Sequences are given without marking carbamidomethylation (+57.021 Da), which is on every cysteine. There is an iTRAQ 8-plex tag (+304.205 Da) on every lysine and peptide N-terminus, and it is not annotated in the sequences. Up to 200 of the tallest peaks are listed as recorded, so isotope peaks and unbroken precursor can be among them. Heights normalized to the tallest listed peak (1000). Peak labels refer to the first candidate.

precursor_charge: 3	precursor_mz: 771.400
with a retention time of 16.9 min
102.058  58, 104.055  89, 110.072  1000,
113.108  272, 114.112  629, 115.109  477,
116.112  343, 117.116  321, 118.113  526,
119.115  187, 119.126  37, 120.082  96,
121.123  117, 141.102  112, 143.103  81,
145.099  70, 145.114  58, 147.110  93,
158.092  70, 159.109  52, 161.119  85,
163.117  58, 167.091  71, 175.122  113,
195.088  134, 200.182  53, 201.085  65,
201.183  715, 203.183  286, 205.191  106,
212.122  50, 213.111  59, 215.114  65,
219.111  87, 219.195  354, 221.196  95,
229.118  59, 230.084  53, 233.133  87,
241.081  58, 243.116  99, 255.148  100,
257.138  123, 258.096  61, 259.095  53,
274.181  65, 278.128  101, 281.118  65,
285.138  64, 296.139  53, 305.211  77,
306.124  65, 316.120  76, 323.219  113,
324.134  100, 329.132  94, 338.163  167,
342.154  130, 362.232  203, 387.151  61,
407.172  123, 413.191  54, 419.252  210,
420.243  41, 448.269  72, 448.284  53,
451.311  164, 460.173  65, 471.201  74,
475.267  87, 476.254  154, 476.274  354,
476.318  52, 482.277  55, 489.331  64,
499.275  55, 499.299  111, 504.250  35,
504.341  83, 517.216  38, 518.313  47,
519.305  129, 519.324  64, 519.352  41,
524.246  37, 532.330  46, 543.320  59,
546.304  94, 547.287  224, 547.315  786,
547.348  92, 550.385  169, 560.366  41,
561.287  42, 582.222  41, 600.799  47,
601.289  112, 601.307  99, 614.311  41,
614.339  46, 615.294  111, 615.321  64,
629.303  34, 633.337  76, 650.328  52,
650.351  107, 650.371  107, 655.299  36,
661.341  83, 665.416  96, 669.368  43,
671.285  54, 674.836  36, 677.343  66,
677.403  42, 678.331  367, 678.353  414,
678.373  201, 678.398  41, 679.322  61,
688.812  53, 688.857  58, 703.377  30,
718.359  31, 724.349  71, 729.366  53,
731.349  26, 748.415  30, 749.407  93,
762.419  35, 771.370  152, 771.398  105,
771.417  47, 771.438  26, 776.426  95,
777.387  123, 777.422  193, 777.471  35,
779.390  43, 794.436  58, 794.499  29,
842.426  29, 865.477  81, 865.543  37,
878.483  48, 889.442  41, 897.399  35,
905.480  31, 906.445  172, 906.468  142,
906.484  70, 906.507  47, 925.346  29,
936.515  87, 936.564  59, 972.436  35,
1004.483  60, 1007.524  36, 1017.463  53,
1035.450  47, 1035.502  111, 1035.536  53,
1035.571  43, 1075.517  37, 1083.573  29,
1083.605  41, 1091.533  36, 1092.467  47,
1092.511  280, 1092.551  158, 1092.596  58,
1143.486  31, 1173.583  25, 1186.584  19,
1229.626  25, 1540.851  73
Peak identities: 104.055 is imm. M; 110.072 is imm. H; 113.108 is reporter; 114.112 is reporter; 115.109 is reporter; 116.112 is reporter; 117.116 is reporter; 118.113 is reporter; 119.115 is reporter; 121.123 is reporter; 305.211 is whole tag; 342.154 is internal GHF; 362.232 is b1; 387.151 is internal AAED; 413.191 is internal GHFA; 448.284 is a2; 451.311 is y1; 476.274 is b2; 519.324 is a3; 547.315 is b3; 550.385 is y2; 615.294 is b9^2; 661.341 is b4-17; 665.416 is y3; 678.353 is b4; 724.349 is b11^2; 771.398 is precursor^3; 776.426 is y4-18; 777.422 is b5; 794.436 is y4; 865.477 is y5; 889.442 is b6-17; 906.468 is b6; 936.515 is y6; 1035.502 is b7; 1075.517 is b8-17; 1083.605 is y7; 1092.511 is b8
Likeliest peptide: GNAMVEEGHFAAEDVK (very strong)
Modifications: only the fixed ones
Molecular formula: C86[13C]14H158N26[15N]2O32S
Monoisotopic mass: 2311.1728 Da

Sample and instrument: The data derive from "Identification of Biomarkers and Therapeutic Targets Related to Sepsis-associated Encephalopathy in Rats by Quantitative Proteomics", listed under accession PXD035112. Taxonomy: Rattus norvegicus. The sample: strain: Sprague-Dawley; material: whole brain tissue; time: 24 h after surgery; mixed groups: cecal ligation and puncture sepsis and sham surgery. The protease used was trypsin. The spectra were recorded on TripleTOF 5600.